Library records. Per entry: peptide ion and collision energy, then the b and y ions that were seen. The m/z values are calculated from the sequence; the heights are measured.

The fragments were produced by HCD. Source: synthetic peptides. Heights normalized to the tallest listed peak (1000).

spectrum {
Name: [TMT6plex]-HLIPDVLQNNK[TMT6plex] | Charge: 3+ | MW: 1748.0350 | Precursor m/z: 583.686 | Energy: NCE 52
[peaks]
184.118 ; intensité 10 b1++,
240.660 ; intensité 10 b2++,
367.229 ; intensité 1000 b1+,
376.276 ; intensité 130 y1+,
480.313 ; intensité 790 b2+,
490.319 ; intensité 100 y2+,
593.397 ; intensité 270 b3+,
604.362 ; intensité 90 y3+,
732.420 ; intensité 20 y4+,
805.477 ; intensité 100 b5+
}

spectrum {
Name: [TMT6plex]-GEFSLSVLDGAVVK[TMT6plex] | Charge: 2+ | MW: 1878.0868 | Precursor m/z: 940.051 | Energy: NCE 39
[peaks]
287.192 ; intensité 160 b1+,
376.276 ; intensité 1000 y1+,
416.234 ; intensité 560 b2+,
475.344 ; intensité 570 y2+,
563.303 ; intensité 290 b3+,
574.413 ; intensité 220 y3+,
645.450 ; intensité 70 y4+,
650.335 ; intensité 470 b4+,
702.471 ; intensité 630 y5+,
763.419 ; intensité 300 b5+,
817.498 ; intensité 180 y6+,
850.451 ; intensité 450 b6+,
930.582 ; intensité 180 y7+,
949.519 ; intensité 210 b7+,
1029.651 ; intensité 60 y8+,
1062.603 ; intensité 110 b8+,
1116.683 ; intensité 110 y9+,
1177.630 ; intensité 290 b9+,
1229.767 ; intensité 30 y10+,
1234.652 ; intensité 90 b10+,
1305.689 ; intensité 140 b11+,
1316.799 ; intensité 40 y11+,
1404.757 ; intensité 60 b12+,
1463.867 ; intensité 20 y12+,
1503.826 ; intensité 30 b13+
}

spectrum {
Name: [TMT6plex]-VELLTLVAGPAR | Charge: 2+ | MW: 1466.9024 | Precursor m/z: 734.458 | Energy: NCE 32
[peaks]
175.119 ; intensité 780 y1+,
246.156 ; intensité 30 y2+,
329.239 ; intensité 840 b1+,
343.209 ; intensité 110 y3+,
400.230 ; intensité 210 y4+,
458.281 ; intensité 1000 b2+,
471.267 ; intensité 200 y5+,
570.336 ; intensité 160 y6+,
571.365 ; intensité 620 b3+,
683.420 ; intensité 140 y7+,
684.449 ; intensité 470 b4+
}

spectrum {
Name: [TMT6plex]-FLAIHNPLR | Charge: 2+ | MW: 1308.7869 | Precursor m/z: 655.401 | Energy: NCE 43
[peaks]
175.119 ; intensité 870 y1+,
288.203 ; intensité 60 y2+,
377.239 ; intensité 590 b1+,
385.256 ; intensité 290 y3+,
406.255 ; intensité 160 b5++,
463.276 ; intensité 190 b6++,
490.323 ; intensité 500 b2+,
499.299 ; intensité 120 y4+,
561.360 ; intensité 1000 b3+,
636.358 ; intensité 120 y5+,
674.444 ; intensité 640 b4+,
749.442 ; intensité 60 y6+,
811.503 ; intensité 110 b5+,
820.479 ; intensité 170 y7+,
925.546 ; intensité 70 b6+,
933.563 ; intensité 170 y8+
}

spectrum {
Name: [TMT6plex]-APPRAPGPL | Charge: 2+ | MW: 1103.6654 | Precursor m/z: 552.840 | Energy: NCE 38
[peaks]
132.102 ; intensité 10 y1+,
229.155 ; intensité 650 y2+,
286.176 ; intensité 170 y3+,
301.207 ; intensité 1000 b1+,
326.211 ; intensité 360 b4++,
354.214 ; intensité 20 y7++,
361.729 ; intensité 140 b5++,
383.229 ; intensité 340 y4+,
398.260 ; intensité 90 b2+,
402.740 ; intensité 100 y8++,
410.256 ; intensité 10 b6++,
438.766 ; intensité 80 b7++,
454.266 ; intensité 80 y5+,
487.293 ; intensité 60 b8++,
610.367 ; intensité 50 y6+,
651.414 ; intensité 40 b4+,
707.420 ; intensité 130 y7+,
722.451 ; intensité 10 b5+,
804.473 ; intensité 830 y8+,
876.525 ; intensité 100 b7+
}

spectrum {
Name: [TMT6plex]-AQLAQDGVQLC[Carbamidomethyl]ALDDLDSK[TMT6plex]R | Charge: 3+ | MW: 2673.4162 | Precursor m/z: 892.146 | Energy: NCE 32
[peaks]
175.119 ; intensité 180 y1+,
266.692 ; intensité 30 y2++,
301.207 ; intensité 220 b1+,
310.208 ; intensité 1000 y3++,
367.722 ; intensité 40 y4++,
424.264 ; intensité 700 y5++,
429.266 ; intensité 260 b2+,
481.777 ; intensité 710 y6++,
539.291 ; intensité 50 y7++,
542.350 ; intensité 240 b3+,
595.833 ; intensité 40 y8++,
613.387 ; intensité 230 b4+,
619.409 ; intensité 120 y3+,
631.351 ; intensité 60 y9++,
711.366 ; intensité 70 y10++,
734.436 ; intensité 30 y4+,
741.446 ; intensité 110 b5+,
767.908 ; intensité 70 y11++,
831.938 ; intensité 80 y12++,
847.520 ; intensité 70 y5+,
856.473 ; intensité 350 b6+,
881.472 ; intensité 30 y13++,
909.983 ; intensité 300 y14++,
913.494 ; intensité 160 b7+,
962.547 ; intensité 70 y6+,
967.496 ; intensité 40 y15++,
1012.562 ; intensité 150 b8+,
1031.526 ; intensité 30 y16++,
1067.044 ; intensité 70 y17++,
1077.574 ; intensité 60 y7+,
1123.586 ; intensité 50 y18++,
1140.621 ; intensité 70 b9+,
1187.615 ; intensité 20 y19++,
1190.658 ; intensité 40 y8+,
1250.660 ; intensité 30 b19++,
1253.705 ; intensité 30 b10+,
1261.695 ; intensité 70 y9+,
1421.726 ; intensité 30 y10+,
1712.884 ; intensité 10 b14+
}

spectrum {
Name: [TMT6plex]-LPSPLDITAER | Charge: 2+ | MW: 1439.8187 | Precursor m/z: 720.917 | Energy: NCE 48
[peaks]
175.119 ; intensité 1000 y1+,
304.162 ; intensité 100 y2+,
343.254 ; intensité 790 b1+,
375.199 ; intensité 140 y3+,
440.307 ; intensité 50 b2+,
476.246 ; intensité 150 y4+,
527.339 ; intensité 330 b3+,
589.330 ; intensité 750 y5+,
704.357 ; intensité 120 y6+,
737.476 ; intensité 30 b5+,
817.441 ; intensité 50 y7+,
852.503 ; intensité 200 b6+,
914.494 ; intensité 80 y8+,
1001.526 ; intensité 40 y9+,
1098.579 ; intensité 180 y10+
}

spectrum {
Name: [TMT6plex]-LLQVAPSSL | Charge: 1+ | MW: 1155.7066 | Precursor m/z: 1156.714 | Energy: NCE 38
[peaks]
219.134 ; intensité 10 y2+,
306.166 ; intensité 10 y3+,
343.254 ; intensité 440 b1+,
403.219 ; intensité 60 y4+,
456.338 ; intensité 440 b2+,
474.256 ; intensité 20 y5+,
584.397 ; intensité 1000 b3+,
683.465 ; intensité 330 b4+,
754.502 ; intensité 140 b5+
}

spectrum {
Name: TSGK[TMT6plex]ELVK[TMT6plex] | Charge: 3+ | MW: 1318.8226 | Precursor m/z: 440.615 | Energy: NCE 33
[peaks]
189.087 ; intensité 110 b2+,
238.176 ; intensité 20 y2++,
302.187 ; intensité 140 b4++,
366.708 ; intensité 80 b5++,
376.276 ; intensité 740 y1+,
423.250 ; intensité 50 b6++,
475.344 ; intensité 1000 y2+,
537.868 ; intensité 130 y5++,
566.379 ; intensité 530 y6++,
588.428 ; intensité 240 y3+,
603.366 ; intensité 60 b4+,
609.895 ; intensité 110 y7++,
717.471 ; intensité 110 y4+,
732.409 ; intensité 60 b5+,
845.493 ; intensité 20 b6+
}

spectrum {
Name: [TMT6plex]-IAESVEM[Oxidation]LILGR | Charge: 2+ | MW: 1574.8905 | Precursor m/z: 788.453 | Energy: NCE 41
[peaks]
175.119 ; intensité 742 y1+,
232.140 ; intensité 226 y2+,
343.254 ; intensité 1000 b1+,
345.224 ; intensité 226 y3+,
414.291 ; intensité 484 b2+,
458.309 ; intensité 183 y4+,
543.334 ; intensité 634 b3+,
571.393 ; intensité 290 y5+,
630.366 ; intensité 709 b4+,
729.434 ; intensité 720 b5+,
847.471 ; intensité 21 y7+,
858.477 ; intensité 989 b6+,
1005.512 ; intensité 194 b7+,
1118.596 ; intensité 65 b8+,
1233.651 ; intensité 32 y11+
}